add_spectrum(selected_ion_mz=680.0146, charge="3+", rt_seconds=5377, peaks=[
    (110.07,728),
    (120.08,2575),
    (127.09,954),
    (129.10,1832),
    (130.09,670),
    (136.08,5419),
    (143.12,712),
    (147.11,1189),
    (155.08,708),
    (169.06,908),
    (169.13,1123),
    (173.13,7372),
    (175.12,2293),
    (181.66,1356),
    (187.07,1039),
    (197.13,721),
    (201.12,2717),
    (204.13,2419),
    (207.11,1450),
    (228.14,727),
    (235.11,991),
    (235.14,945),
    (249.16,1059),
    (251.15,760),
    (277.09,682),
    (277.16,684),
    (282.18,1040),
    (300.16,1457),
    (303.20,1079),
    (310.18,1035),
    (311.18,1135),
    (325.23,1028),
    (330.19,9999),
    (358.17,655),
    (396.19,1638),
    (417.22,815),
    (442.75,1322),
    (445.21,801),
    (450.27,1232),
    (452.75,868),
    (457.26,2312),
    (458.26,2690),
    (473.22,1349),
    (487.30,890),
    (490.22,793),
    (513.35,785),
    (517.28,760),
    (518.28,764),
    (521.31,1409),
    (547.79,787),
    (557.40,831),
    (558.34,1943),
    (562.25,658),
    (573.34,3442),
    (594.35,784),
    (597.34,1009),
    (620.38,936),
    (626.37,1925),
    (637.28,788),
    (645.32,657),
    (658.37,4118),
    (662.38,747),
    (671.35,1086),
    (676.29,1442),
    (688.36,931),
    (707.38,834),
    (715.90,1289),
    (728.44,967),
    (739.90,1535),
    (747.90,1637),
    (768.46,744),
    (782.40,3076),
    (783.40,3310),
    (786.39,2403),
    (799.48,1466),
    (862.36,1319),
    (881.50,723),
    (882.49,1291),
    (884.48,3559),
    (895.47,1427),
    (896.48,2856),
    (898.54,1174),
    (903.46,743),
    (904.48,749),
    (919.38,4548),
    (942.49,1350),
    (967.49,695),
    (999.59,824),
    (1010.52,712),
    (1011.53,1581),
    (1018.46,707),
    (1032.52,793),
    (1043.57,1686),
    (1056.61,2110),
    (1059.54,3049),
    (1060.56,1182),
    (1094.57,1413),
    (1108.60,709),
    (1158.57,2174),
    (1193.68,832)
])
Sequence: QNLGM(ox)PGMHGTVAAVAALQR
Certainty: toss-up
Other possibilities: QNLGMPGM(ox)HGTVAAVAALQR (toss-up)
Organism: Mycobacterium tuberculosis
Explained peaks (best match):
y1	175.12
y4	487.30
y5	558.34
y7	728.44
y8	799.48
y9	898.54
y10	999.59
y11	1056.61
y12	1193.68
y12²⁺	597.34
y15²⁺	739.90
b4-NH3	396.19
immonium H	110.07
Further peaks fit a co-eluting peptide: KITVSTTTGPGIPVDPSITR (3+, m/z 680.72): y5 573.34, y6 688.36, y8 884.48, b11 1043.57

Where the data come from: Taxonomy: Mycobacterium tuberculosis H37Rv. Proteins were cut into peptides with trypsin. MS/MS acquired on Orbitrap Eclipse.